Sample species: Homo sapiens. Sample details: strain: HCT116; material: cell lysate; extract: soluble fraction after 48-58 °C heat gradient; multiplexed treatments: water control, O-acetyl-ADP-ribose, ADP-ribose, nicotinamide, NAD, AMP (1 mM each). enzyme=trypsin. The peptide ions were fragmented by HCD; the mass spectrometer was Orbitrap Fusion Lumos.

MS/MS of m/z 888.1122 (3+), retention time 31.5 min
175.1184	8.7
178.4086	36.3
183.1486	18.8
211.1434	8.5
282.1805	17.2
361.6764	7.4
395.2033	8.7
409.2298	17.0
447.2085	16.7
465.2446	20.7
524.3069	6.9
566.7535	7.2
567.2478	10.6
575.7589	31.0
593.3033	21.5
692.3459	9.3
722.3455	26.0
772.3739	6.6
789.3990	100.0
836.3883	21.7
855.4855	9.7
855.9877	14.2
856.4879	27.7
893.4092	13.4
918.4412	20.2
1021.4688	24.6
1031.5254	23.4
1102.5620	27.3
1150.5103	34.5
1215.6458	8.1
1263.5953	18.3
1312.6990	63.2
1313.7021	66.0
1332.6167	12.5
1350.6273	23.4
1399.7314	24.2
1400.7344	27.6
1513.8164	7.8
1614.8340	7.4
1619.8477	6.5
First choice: (tmtpro)-C(cam)QENGQELSPIALEPGPEPHR (confidence 99%)
Modifications: a TMTpro tag on the N-terminus and carbamidomethylation on C1
Monoisotopic mass: 2661.3142 Da
Precursor mass error: +0.2 ppm
Protein's organism: Homo sapiens
Fragment matches: 789.40 (y7) | 1313.70 (y12 isotope) | 1312.70 (y12) | 1150.51 (b7) | 1400.73 (y13 isotope) | 1102.56 (y10) | 722.35 (b3) | 1021.47 (b6) | 1399.73 (y13) | 1031.53 (y9) | 1350.63 (b9) | 836.39 (b4) | 593.30 (b2) | 465.24 (b1) | 918.44 (y8) | 183.15 (int PI-CO) | 1263.60 (b8) | 282.18 (int PIA) | 409.23 (y3) | 893.41 (b5) | 1332.62 (b9-H2O) | 692.35 (y6) | 175.12 (y1) | 395.20 (y7++) | 211.14 (int PI) | 1215.65 (y11) | 524.31 (int PIALE) | 772.37 (y7-NH3)